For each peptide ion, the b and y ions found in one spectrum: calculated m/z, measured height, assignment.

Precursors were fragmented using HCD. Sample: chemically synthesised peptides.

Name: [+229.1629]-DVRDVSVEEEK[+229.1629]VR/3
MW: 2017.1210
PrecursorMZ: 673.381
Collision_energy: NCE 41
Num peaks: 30
175.1190 999 y1
274.1874 209 y2
300.6870 48 b3++
316.2263 193 y3++
345.1971 725 b1
358.2004 403 b4++
380.7476 338 y4++
444.2656 113 b2
445.2689 387 y5++
451.2507 113 b6++
500.7849 81 b7++
559.3243 483 y7++
565.3062 81 b8++
600.3667 48 b3
602.8404 113 y8++
629.8275 129 b9++
631.4453 97 y3
652.3746 403 y9++
694.3488 129 b10++
709.8881 209 y10++
715.3936 145 b4
837.4728 676 y12++
889.5305 97 y5
901.4941 97 b6
922.5119 274 b12++
1000.5625 81 b7
1018.5731 97 y6
1117.6415 48 y7
1129.6051 48 b8
1204.6735 64 y8

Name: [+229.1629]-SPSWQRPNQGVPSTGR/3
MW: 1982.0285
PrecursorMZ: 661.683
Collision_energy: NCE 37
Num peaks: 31
175.1190 386 y1
232.1404 68 y2
259.1401 68 y5++
317.2022 613 b1
333.1881 45 y3
420.2201 45 y4
486.2667 340 b6++
501.2870 363 b3
506.7621 45 y10++
517.2729 772 y5
584.8127 68 y11++
591.8145 68 b8++
616.3413 91 y6
648.8420 45 y12++
655.8438 68 b9++
673.3628 340 y7
684.3545 568 b10++
687.3663 250 b4
733.8887 636 b11++
741.8817 68 y13++
782.4151 23 b12++
785.3976 136 y14++
801.4213 136 y8
815.4249 159 b5
825.9312 250 b13++
833.9241 999 y15++
876.4550 91 b14++
904.9657 295 b15++
915.4643 500 y9
1012.5170 795 y10
1466.7701 45 b11

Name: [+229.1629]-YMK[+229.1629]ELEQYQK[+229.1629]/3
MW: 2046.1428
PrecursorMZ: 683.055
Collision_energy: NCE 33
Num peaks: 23
334.2025 30 y3++
376.2757 460 y1
393.2336 200 b1
398.2318 10 y4++
441.2696 120 b3++
504.3343 420 y2
505.7909 659 b4++
524.2740 90 b2
562.3329 470 b5++
626.8542 999 b6++
667.3976 420 y3
690.8835 799 b7++
762.4453 90 y8++
772.4152 240 b8++
795.4562 250 y4
827.9656 120 y9++
836.4445 160 b9++
924.4988 120 y5
1010.5745 30 b4
1037.5829 100 y6
1123.6586 20 b5
1166.6255 20 y7
1252.7012 20 b6

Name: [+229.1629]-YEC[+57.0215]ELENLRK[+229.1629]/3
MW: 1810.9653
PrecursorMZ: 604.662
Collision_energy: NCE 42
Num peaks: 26
266.6920 40 y2++
323.2341 100 y3++
376.2757 999 y1
380.2556 430 y4++
393.2336 380 b1
444.7769 50 y5++
501.3189 330 y6++
522.2761 619 b2
532.3768 50 y2
565.8402 60 y7++
645.4609 40 y3
645.8555 230 y8++
682.3068 410 b3
710.3768 240 y9++
718.8557 50 b9++
759.5038 60 y4
811.3494 849 b4
888.5464 70 y5
924.4334 220 b5
1001.6305 50 y6
1053.4761 180 b6
1130.6731 30 y7
1167.5189 100 b7
1280.6030 20 b8
1290.7037 40 y8
1419.7463 40 y9

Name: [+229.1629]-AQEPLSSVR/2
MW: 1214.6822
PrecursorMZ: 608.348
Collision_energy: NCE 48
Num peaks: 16
175.1190 999 y1
274.1874 120 y2
281.1714 20 y5++
301.2073 569 b1
361.2194 80 y3
429.2659 559 b2
448.2514 110 y4
558.3085 859 b3
561.3355 20 y5
655.3613 110 b4
658.3882 340 y6
768.4453 70 b5
787.4308 30 y7
855.4774 40 b6
915.4894 30 y8
942.5094 10 b7